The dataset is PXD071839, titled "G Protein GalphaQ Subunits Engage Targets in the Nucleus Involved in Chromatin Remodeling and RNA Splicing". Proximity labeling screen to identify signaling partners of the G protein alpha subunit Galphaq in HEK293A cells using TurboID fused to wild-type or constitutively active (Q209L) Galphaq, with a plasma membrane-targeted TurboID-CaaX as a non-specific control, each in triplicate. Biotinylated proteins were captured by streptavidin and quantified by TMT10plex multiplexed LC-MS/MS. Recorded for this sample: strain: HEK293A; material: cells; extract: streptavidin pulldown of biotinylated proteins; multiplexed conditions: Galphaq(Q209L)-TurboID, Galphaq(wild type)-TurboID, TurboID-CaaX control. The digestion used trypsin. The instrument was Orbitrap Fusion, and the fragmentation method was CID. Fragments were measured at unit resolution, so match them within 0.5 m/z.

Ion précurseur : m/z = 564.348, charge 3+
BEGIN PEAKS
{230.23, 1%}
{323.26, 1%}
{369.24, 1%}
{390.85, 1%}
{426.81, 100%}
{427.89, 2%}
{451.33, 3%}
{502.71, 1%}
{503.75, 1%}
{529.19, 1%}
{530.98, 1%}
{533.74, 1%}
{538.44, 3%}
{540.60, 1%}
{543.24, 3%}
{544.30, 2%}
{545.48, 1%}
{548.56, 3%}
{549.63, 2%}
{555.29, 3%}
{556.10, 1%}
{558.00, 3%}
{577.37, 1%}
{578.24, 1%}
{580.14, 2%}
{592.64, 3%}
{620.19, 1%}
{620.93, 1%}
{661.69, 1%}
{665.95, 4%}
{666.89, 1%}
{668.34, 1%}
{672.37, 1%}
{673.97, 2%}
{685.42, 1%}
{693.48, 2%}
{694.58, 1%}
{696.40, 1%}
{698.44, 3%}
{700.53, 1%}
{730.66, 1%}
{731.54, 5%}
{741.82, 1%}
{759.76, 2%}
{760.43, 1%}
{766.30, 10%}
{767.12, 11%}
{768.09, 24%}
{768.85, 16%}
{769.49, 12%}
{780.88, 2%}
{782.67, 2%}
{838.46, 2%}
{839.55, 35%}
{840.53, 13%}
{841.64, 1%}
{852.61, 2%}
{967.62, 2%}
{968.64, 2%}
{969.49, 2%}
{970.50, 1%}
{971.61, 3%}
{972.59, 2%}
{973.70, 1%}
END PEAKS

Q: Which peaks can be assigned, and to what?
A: 451.33 [y1], 538.44 [y2], 839.55 [y5], 852.61 [b2], 426.81 [b2^2], 840.53 [y5 iso1]

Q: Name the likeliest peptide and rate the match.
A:
1) (tmtpro)-K(tmtpro)DPGFSK(tmtpro), 0.90